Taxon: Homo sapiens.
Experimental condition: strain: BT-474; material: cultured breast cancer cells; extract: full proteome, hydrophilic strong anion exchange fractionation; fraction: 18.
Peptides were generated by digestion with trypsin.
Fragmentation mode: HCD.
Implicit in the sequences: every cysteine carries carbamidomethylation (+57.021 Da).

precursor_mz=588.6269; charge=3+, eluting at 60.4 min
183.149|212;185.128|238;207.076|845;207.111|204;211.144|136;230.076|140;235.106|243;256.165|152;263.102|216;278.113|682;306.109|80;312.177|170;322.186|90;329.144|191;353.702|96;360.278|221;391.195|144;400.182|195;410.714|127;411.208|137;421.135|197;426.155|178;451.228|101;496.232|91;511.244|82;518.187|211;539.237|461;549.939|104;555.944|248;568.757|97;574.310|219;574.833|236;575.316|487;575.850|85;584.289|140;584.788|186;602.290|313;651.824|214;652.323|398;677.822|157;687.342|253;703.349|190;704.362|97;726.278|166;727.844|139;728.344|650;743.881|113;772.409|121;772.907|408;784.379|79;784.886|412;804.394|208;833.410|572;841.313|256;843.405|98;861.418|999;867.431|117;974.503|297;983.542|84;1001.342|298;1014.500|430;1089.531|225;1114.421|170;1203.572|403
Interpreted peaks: y2 +HR 312.177, y4 +YV 574.310, y5 +E 703.349, y6 +T 804.394, y7 +G 861.418, y8 +L 974.503, y9 +D 1089.531, y10 +N 1203.572, y10(2+) 602.290, y11(2+) +V 651.824, y12(2+) +A 687.342, y13(2+) +I 743.881, b1 +[+43.0058]-Y 207.076, b2 +A 278.113, b3 +I 391.195, y7-18 843.405, internal AIA 256.165, internal VND 329.144, internal AVND 400.182
Best hit: [+43.0058]-YAIAVNDLGTEYVHR
Certainty: firm, 99%
PTMs: carbamylation on the N-terminus
Precursor mass error: -2.8 ppm
Intensity explained: 38%
Bond coverage: 12 of 14
Source protein: Glutaminase kidney isoform, mitochondrial (GLS, O94925)
Organism: Homo sapiens